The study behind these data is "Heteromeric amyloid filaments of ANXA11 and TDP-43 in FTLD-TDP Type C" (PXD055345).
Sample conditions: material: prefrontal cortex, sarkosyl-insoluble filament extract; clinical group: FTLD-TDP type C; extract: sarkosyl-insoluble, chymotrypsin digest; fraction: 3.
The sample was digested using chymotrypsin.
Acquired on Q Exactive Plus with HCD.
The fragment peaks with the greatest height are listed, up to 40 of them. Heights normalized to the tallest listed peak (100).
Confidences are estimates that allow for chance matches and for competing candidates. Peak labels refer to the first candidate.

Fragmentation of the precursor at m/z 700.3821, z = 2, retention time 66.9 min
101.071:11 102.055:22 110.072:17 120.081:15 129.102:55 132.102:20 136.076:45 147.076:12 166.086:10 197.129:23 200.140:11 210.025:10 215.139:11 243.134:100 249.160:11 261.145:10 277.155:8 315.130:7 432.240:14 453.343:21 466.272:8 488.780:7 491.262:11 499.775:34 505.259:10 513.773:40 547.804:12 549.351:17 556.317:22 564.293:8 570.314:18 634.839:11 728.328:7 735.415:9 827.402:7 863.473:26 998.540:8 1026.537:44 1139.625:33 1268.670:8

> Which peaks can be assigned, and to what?
| m/z | ion |
|---|---|
| 132.10 | y1 +L |
| 261.15 | y2 +E |
| 200.14 | b2 +AK |
| 549.35 | b5 +VLH |
| 735.42 | b7 +GE |
| 863.47 | b8 +Q |
| 432.24 | b8++ |
| 1026.54 | b9 +Y |
| 513.77 | b9++ |
| 1139.63 | b10 +L |
| 570.31 | b10++ |
| 1268.67 | b11 +E |
| 634.84 | b11++ |
| 243.13 | y2-H2O |
| 505.26 | b9-NH3++ |
| 998.54 | a9 |
| 249.16 | internal-YL-CO |
| 277.16 | internal-YL |
| 315.13 | internal-GEQ |
| 101.07 | Imm-Q |
| 102.06 | Imm-E |
| 110.07 | Imm-H |
| 136.08 | Imm-Y |

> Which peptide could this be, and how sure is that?
AKVLHGEQYLEL [0.98]